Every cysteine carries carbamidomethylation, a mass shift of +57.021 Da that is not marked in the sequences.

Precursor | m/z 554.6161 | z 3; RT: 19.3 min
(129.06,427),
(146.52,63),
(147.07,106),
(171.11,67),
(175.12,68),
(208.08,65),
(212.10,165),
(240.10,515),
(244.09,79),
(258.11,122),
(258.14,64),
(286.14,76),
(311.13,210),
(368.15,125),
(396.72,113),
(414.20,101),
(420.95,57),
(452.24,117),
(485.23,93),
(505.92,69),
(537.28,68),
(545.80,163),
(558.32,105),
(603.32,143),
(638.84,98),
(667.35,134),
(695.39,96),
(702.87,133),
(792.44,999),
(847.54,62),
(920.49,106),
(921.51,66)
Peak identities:
129.06: internal AG
171.11: internal GL
175.12: y1
240.10: b2-H2O
244.09: internal GAD
258.11: b2
286.14: internal DGL
311.13: b3-H2O
368.15: b4-H2O
396.72: y7++
414.20: internal DGLQ
452.24: y8-NH3++
545.80: y10++
558.32: y5
603.32: y11++
638.84: y12++
667.35: y13++
695.39: y6
702.87: y14++
792.44: y7
920.49: y8
Candidate: EQAGADGLQPHQALAR, 0.99
Modified residues: none | Formula: C69H112N24O24 | Precursor mass error: -1.0 ppm | Backbone bonds with an ion: 10 of 15 | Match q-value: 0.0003 | Precursor neutral mass: 1660.826 Da | Stretches of unproven order: E1-Q2, G7-L8, Q12-A15

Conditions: Proteolysis: trypsin. Run on Orbitrap Exploris 480, fragmented with HCD.